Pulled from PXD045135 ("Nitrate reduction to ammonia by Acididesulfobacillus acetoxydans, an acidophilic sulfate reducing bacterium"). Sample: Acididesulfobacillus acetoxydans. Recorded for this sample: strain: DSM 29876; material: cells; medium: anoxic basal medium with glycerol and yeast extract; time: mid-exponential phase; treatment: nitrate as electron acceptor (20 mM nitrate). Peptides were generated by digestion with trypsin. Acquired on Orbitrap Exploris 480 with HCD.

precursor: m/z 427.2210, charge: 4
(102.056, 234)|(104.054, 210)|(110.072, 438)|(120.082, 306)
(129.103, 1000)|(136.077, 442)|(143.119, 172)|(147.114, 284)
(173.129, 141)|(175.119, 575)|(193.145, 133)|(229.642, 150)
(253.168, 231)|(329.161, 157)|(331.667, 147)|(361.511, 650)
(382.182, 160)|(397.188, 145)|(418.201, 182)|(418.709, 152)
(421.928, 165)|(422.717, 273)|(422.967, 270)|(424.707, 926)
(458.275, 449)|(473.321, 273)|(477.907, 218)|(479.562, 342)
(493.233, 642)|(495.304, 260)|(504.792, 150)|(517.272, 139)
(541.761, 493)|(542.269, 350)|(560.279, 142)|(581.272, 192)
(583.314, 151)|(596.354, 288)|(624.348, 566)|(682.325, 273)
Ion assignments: {"175.119": "y1", "331.667": "y5^2+", "424.707": "y6^2+", "493.233": "y7^2+", "329.161": "y7^3+", "541.761": "y8^2+", "361.511": "y8^3+", "479.562": "y11^3+", "495.304": "b4", "624.348": "b5", "253.168": "b2-NH3", "596.354": "a5", "422.717": "precursor-H2O^4+", "422.967": "precursor-NH3^4+", "102.056": "imm(E)", "110.072": "imm(H)"}
Possible sequences:
- LRPQEPHWSERDR - 0.99
Elemental formula: C73H112N26O22 | Theoretical neutral mass: 1704.8444 Da | Cleavages seen: 7 of 12 | Source protein: 1-deoxy-D-xylulose-5-phosphate synthase (DEACI_0331, A0A8S0WKY8) | Protein positions: 51-63 | Species: Acididesulfobacillus acetoxydans | Observed mass: 1704.855 Da